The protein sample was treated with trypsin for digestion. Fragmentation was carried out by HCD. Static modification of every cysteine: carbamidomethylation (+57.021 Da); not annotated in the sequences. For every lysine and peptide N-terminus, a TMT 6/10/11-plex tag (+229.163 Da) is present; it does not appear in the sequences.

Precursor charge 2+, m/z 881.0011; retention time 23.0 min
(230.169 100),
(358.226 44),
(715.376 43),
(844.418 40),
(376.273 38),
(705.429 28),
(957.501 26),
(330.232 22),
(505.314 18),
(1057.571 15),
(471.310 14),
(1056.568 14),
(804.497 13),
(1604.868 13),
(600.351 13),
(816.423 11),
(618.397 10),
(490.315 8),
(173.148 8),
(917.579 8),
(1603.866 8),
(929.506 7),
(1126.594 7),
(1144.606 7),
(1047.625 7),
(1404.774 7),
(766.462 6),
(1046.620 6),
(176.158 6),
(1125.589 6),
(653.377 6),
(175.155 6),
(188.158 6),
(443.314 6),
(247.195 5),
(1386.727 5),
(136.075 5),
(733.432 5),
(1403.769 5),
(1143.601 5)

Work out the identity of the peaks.
376.273 -> y1 | 505.314 -> y2 | 618.397 -> y3 | 705.429 -> y4 | 804.497 -> y5 | 917.579 -> y6 | 1046.620 -> y7 | 1403.769 -> y10 | 358.226 -> b1 | 471.310 -> b2 | 600.351 -> b3 | 715.376 -> b4 | 844.418 -> b5 | 957.501 -> b6 | 1056.568 -> b7 | 1143.601 -> b8 | 1125.589 -> b8-H2O | 330.232 -> a1 | 443.314 -> a2 | 816.423 -> a5 | 929.506 -> a6 | 230.169 -> whole tag | 1047.625 -> y7 iso1 | 1057.571 -> b7 iso1 | 1126.594 -> b8-H2O iso1 | 1404.774 -> y10 iso1

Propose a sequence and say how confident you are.
QLEDELVSLQ(deam)K
Match confidence: 99%

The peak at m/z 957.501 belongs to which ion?
The peak at m/z 957.501 is assigned to b6, which represents the first 6 residues (QLEDEL), charge 1+.

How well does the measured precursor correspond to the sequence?
The theoretical value, m/z 881.0059, yields a relative error of -5.5 ppm.

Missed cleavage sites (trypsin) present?
Zero missed sites.